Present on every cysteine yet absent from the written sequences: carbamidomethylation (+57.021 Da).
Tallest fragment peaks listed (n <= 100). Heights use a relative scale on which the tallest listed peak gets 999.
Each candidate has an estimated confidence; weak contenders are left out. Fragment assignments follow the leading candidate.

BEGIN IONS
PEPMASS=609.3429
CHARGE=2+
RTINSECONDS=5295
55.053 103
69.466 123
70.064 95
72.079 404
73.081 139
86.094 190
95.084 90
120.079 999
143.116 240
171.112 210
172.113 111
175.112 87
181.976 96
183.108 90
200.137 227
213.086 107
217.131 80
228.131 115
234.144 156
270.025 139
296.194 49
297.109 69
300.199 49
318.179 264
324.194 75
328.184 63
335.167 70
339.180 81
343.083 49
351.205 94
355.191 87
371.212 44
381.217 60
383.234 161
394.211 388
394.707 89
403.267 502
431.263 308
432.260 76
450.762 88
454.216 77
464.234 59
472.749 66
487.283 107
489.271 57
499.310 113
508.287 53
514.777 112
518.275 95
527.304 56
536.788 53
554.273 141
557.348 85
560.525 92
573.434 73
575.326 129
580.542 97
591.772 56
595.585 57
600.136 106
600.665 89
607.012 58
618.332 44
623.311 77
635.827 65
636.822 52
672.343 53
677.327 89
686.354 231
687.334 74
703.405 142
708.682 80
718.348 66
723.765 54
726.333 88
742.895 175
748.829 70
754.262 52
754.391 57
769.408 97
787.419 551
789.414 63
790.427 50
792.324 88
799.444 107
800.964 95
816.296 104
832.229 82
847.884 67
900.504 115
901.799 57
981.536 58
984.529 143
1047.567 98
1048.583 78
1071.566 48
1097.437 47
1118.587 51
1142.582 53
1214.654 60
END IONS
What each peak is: {"y2 +SK": 234.144, "y7": 787.419, "y7 2+": 394.211, "y8 +L": 900.504, "y9 +F": 1047.567, "y10 +A": 1118.587, "b2 +VA": 171.112, "b3 +F": 318.179, "b4 +L": 431.263, "b9": 984.529, "b10 +S": 1071.566, "y7-H2O": 769.408, "a2": 143.116, "a4": 403.267, "imm. P": 70.064, "imm. V": 72.079, "imm. L/I": 86.094, "imm. F": 120.079}
Candidate: VAFLPDILDSK
ID confidence: high
Mods: none; Calculated mass: 1216.6703 Da; Bonds covered: 6 of 10; From protein: protein disulfide-isomerase (L484_009835, W9SCL0)

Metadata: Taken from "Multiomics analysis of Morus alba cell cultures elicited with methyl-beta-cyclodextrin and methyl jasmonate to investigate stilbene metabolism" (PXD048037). The sample under study is from Morus alba. Sample details: material: suspension culture cells; extract: total protein, phenol extraction, tryptic digest. Peptides were generated by digestion with trypsin. The peptide ions were fragmented by CID; the mass spectrometer was 6550 iFunnel Q-TOF LC/MS.